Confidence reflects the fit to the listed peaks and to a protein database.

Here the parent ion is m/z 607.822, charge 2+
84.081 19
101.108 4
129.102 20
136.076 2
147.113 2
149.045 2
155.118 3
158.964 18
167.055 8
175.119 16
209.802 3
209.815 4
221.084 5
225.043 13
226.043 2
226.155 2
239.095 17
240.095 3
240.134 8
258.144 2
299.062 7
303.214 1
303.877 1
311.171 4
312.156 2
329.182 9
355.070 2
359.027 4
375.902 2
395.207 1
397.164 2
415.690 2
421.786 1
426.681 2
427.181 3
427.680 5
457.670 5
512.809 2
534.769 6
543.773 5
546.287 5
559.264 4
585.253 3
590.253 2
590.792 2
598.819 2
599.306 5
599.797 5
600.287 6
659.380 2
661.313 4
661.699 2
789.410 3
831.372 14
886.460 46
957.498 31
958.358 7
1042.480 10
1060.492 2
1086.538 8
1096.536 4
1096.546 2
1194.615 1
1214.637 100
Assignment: KEAPKDEIER
ID confidence: 99%
Close rivals: none in contention
Modified residues: none
Share of listed intensity explained: 58%
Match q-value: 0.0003
Protein: Uncharacterized protein (NCAV_0491, A0A2K5APX5)
Protein's organism: Candidatus Nitrosocaldus
Peak annotations:
84.081 19 Imm-K-NH3
101.108 4 a1
129.102 20 unknown
136.076 2 unknown
147.113 2 unknown
149.045 2 unknown
155.118 3 unknown
158.964 18 unknown
167.055 8 unknown
175.119 16 y1
209.802 3 unknown
209.815 4 unknown
221.084 5 unknown
225.043 13 unknown
226.043 2 unknown
226.155 2 unknown
239.095 17 unknown
240.095 3 unknown
240.134 8 b2-H2O
258.144 2 b2
299.062 7 unknown
303.214 1 unknown
303.877 1 unknown
311.171 4 b3-H2O
312.156 2 b3-NH3
329.182 9 b3
355.070 2 unknown
359.027 4 unknown
375.902 2 unknown
395.207 1 y6++
397.164 2 unknown
415.690 2 unknown
421.786 1 unknown
426.681 2 unknown
427.181 3 unknown
427.680 5 unknown
457.670 5 unknown
512.809 2 unknown
534.769 6 y9-H2O++
543.773 5 y9++
546.287 5 y4
559.264 4 unknown
585.253 3 unknown
590.253 2 unknown
590.792 2 unknown
598.819 2 precursor-H2O++
599.306 5 precursor-NH3++
599.797 5 unknown
600.287 6 unknown
659.380 2 unknown
661.313 4 y5
661.699 2 unknown
789.410 3 y6
831.372 14 unknown
886.460 46 y7
957.498 31 y8
958.358 7 unknown
1042.480 10 unknown
1060.492 2 unknown
1086.538 8 y9
1096.536 4 unknown
1096.546 2 unknown
1194.615 1 unknown
1214.637 100 precursor

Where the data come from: Biological source: Candidatus Nitrosocaldus cavascurensis. Sample details: material: cell membrane fraction; medium: freshwater medium with 1 mM ammonium chloride and 1 mM pyruvate; setting: bioreactor batch culture at 68 °C, pH 7.0; extract: n-dodecyl-beta-D-maltoside solubilized membrane proteins, blue-native PAGE gel bands. Peptides were generated by digestion with trypsin. The spectra were recorded on Q Exactive HF. Where isotope peaks gave a fragment's charge, it was converted to its singly charged m/z.